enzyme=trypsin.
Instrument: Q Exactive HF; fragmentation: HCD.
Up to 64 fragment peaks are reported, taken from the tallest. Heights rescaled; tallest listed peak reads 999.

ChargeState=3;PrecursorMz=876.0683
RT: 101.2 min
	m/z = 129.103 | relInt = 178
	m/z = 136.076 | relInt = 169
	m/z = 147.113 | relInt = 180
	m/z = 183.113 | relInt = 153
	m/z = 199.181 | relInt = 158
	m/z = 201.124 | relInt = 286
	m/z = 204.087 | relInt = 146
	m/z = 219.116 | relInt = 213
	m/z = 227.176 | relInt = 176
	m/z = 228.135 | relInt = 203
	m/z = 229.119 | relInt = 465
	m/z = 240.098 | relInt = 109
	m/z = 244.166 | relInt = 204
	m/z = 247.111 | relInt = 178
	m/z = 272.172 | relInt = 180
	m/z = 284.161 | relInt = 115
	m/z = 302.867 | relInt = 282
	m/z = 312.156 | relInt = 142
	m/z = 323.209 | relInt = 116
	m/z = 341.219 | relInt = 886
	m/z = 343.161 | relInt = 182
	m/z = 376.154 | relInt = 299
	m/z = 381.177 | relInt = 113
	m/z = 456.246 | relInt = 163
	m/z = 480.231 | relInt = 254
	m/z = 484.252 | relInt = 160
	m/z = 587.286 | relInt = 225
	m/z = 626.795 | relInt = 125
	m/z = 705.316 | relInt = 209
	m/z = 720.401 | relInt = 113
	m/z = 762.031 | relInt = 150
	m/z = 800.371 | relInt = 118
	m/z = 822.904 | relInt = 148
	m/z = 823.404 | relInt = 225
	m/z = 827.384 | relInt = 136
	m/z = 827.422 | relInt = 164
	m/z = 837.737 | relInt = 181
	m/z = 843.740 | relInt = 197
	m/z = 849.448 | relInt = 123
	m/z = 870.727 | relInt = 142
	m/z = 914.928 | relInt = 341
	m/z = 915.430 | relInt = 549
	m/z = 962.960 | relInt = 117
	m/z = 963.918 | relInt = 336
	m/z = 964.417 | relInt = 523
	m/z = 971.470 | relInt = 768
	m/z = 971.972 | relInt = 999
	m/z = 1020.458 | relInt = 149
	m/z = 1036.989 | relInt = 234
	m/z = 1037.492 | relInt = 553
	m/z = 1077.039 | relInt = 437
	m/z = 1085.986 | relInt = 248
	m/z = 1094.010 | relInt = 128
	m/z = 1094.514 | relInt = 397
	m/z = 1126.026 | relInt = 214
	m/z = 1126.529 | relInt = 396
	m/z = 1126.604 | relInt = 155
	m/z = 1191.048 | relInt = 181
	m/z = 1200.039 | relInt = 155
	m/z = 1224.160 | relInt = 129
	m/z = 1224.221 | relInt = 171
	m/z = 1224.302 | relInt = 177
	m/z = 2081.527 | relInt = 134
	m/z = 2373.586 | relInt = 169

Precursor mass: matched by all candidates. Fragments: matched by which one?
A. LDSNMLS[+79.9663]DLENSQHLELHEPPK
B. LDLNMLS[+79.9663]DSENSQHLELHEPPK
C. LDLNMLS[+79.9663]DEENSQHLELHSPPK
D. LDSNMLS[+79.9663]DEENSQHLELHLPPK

Answer: B
b and y ions with a match: 6 for A, 12 for B, 10 for C and 4 for D.

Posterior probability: 85%
Lower-ranked matches: LDLNMLSDSENS[+79.9663]QHLELHEPPK - 10%
Fragment ions under the best match: 129.103 [y1-H2O], 147.113 [y1], 201.124 [a2], 229.119 [b2], 244.166 [y2], 323.209 [y3-H2O], 341.219 [y3], 343.161 [internal-DLN], 456.246 [b4], 587.286 [b5], 720.401 [y6], 822.904 [y14++], 823.404 [y14++ M+1], 849.448 [y7], 914.928 [y16-H3PO4++], 915.430 [y16-H3PO4++ M+1], 963.918 [y16++], 964.417 [y16++ M+1], 971.470 [y17-H3PO4++], 971.972 [y17-H3PO4++ M+1], 1020.458 [y17++], 1036.989 [y18-H3PO4++], 1037.492 [y18-H3PO4++ M+1], 1085.986 [y18++], 1094.010 [y19-H3PO4++], 1094.514 [b19-H3PO4++]